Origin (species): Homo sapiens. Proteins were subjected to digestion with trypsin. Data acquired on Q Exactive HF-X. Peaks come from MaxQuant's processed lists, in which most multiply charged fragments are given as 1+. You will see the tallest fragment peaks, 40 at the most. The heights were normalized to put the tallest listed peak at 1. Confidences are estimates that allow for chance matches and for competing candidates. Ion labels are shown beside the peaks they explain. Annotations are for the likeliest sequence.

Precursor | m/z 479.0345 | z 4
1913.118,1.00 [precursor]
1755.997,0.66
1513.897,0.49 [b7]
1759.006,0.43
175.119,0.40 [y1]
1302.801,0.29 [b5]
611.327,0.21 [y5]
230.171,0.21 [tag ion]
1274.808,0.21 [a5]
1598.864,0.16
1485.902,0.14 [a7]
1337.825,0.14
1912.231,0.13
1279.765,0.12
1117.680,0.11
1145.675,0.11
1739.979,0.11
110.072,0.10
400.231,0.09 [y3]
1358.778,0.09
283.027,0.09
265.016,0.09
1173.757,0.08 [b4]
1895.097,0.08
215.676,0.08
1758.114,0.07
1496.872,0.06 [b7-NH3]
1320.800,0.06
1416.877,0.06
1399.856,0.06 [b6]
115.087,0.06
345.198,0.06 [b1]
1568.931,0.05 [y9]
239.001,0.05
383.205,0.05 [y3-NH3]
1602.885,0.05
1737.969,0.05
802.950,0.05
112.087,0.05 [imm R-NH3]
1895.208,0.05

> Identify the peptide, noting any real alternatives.
(+229.16)-DK(+229.16)K(+229.16)NEPNPQR, probability 0.99

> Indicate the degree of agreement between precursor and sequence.
The theoretical m/z is 479.0347, which gives an error of -0.5 ppm.

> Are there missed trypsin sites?
2 (after K2 and K3).